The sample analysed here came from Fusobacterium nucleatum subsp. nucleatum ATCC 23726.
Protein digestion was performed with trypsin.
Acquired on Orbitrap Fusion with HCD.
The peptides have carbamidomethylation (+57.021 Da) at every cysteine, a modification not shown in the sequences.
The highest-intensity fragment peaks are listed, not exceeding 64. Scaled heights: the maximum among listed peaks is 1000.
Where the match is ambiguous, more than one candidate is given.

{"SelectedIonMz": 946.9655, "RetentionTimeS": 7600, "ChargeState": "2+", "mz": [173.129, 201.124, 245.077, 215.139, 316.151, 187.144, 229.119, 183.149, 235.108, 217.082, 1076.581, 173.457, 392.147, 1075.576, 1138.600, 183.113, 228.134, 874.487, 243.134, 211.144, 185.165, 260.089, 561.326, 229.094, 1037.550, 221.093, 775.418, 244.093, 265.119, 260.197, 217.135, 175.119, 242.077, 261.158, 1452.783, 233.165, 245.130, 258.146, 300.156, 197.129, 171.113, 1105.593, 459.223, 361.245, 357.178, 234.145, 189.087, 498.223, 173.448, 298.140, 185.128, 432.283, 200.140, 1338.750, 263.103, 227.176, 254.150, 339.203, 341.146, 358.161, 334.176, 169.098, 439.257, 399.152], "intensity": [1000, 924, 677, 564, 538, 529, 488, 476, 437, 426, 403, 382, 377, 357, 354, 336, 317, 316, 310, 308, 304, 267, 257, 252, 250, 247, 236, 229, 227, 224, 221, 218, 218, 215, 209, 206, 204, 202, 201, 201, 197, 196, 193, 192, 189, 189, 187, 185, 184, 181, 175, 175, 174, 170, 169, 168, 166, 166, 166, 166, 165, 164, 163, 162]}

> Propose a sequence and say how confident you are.
SLDEFYTYVVDEATIK
Estimated confidence: 0.99

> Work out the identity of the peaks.
| m/z | ion |
|---|---|
| 173.13 | a2 |
| 183.11 | b2-18 |
| 201.12 | b2 |
| 260.20 | y2 |
| 298.14 | b3-18 |
| 316.15 | b3 |
| 358.16 | int(LDE) |
| 361.25 | y3 |
| 392.15 | int(DEF) |
| 432.28 | y4 |
| 561.33 | y5 |
| 775.42 | y7 |
| 874.49 | y8 |
| 1037.55 | y9 |
| 1138.60 | y10 |

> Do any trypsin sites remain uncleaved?
No missed cleavages.

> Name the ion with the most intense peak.
At m/z 173.129: a2, corresponding to the first 2 residues (SL), charge 1+, minus CO.

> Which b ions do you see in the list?
b2 and b3.

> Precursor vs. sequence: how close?
Theoretical m/z 946.9618; mass error +3.9 ppm.